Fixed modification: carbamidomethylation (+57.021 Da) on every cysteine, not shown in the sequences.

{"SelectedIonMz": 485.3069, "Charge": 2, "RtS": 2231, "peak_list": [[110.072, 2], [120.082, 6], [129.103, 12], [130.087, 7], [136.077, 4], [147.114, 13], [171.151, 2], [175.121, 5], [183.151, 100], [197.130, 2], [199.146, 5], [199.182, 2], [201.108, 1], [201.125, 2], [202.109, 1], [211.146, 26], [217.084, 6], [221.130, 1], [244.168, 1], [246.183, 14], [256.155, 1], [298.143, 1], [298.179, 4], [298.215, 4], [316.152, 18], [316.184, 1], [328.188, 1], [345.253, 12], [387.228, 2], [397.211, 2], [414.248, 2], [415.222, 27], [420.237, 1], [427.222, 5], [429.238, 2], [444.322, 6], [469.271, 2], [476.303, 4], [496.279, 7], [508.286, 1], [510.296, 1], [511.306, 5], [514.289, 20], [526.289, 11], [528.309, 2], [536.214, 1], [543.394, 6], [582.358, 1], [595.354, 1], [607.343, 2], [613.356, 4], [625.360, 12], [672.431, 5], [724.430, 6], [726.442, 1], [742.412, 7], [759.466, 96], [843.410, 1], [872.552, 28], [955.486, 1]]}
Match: PISEVVVVK, confident
Error: +8.9 ppm
Explained intensity: 83%
Bonds covered: 8 of 8
Source protein: RNA-binding protein 3 (RBM3, P98179)
Residues: 31-39
Precursor neutral mass: 968.599 Da
Residues the ladder does not order: none
Ions assigned: 147.114 y1, 246.183 y2, 345.253 y3, 444.322 y4, 543.394 y5, 672.431 y6, 759.466 y7, 872.552 y8, 211.146 b2, 298.179 b3, 427.222 b4, 526.289 b5, 625.360 b6, 724.430 b7, 129.103 y1-18, 130.087 y1-17, 508.286 b5-18, 183.151 a2, 476.303 p-18^2+, 171.151 internal VV-28, 199.146 internal VV, 201.125 internal IS, 217.084 internal SE, 298.143 internal SEV-18, 298.215 internal VVV, 316.152 internal SEV, 328.188 internal EVV, 415.222 internal SEVV, 429.238 internal ISEV

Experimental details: Species of origin: Homo sapiens. Fragmentation = HCD.